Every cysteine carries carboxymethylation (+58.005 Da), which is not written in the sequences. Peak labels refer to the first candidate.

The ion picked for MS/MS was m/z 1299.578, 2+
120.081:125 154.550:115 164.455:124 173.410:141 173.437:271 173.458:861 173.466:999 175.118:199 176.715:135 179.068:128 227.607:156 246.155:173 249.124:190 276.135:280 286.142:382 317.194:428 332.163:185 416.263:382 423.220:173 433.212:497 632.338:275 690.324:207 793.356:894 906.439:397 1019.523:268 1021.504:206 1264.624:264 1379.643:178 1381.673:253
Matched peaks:
mz,ion
120.081,imm. F
175.118,y(1)
246.155,y(2)
249.124,internal TF
276.135,internal FQ
286.142,b(3)-H2O
317.194,y(3)
416.263,y(4)
433.212,b(4)-H2O
632.338,y(6)
690.324,y(13)²⁺
793.356,y(7)
906.439,y(8)
1019.523,y(9)
1264.624,y(12)
1379.643,y(13)
Top candidate: TTTFFQFCNADSGTLLCTDVAAR [high, 90%]
Modified residues: only the fixed ones
Elemental formula: C111H168N28O40S2
Bonds covered: 10 of 22
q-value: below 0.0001
Source protein: ATP-dependent RNA helicase DDX18 (DDX18, Q9NVP1)
Precursor neutral mass: 2597.141 Da
Order not fixed by the main ion series: T1-A10, S12-T14, T18-D19

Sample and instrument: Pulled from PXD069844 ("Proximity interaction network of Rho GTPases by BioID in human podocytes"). Sample organism: Homo sapiens. Experimental condition: material: immortalized podocytes, streptavidin pulldown; treatment: BioID bait Cdc42; genotype: wild type. Digestion of the proteins employed trypsin. The data come from Orbitrap Fusion.